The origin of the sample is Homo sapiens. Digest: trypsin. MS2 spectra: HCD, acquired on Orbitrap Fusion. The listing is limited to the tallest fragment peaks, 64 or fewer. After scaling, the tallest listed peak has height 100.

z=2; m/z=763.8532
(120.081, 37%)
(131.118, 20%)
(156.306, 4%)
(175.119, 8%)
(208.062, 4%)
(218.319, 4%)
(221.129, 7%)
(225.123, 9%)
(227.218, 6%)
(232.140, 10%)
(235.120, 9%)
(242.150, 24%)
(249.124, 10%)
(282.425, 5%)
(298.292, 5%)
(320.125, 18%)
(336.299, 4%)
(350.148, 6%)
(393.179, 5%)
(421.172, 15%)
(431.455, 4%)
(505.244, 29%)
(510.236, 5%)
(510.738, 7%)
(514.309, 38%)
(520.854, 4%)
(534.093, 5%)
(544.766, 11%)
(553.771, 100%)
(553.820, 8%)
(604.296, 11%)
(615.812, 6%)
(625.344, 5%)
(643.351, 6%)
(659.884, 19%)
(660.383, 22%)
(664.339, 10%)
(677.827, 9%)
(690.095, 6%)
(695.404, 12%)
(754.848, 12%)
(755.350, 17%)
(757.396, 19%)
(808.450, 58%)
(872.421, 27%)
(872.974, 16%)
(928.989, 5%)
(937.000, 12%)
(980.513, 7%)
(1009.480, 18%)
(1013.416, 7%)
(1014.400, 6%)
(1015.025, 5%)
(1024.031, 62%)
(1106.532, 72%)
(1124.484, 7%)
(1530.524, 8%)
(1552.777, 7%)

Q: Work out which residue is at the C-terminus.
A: Arginine (R).

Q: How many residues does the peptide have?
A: Peptide length = 14 residues.

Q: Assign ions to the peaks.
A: 175.119 y1, 232.140 y2, 514.309 y5, 643.351 y6, 757.396 y7, 872.421 y8, 1009.480 y9, 505.244 y9^2+, 1106.532 y10, 553.771 y10^2+, 604.296 y11^2+, 677.827 y12^2+, 320.125 b3, 421.172 b4, 625.344 y6-H2O, 544.766 y10-H2O^2+, 393.179 a4, 754.848 precursor-H2O^2+, 221.129 int. FT-CO, 235.120 int. PH, 249.124 int. FT, 350.148 int. PHD, 120.081 imm(F), 755.350 precursor-H2O^2+ M+1

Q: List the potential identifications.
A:
  GDFTPHDNEPGKGR: very strong

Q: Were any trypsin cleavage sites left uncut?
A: The count is 1, after K12.

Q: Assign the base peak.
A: m/z: 553.771 | Ion: y10^2+ | Description: the last 10 residues (PHDNEPGKGR), charge 2+

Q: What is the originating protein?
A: PAX3- and PAX7-binding protein 1 (PAXBP1, Q9Y5B6), residues 239 to 252.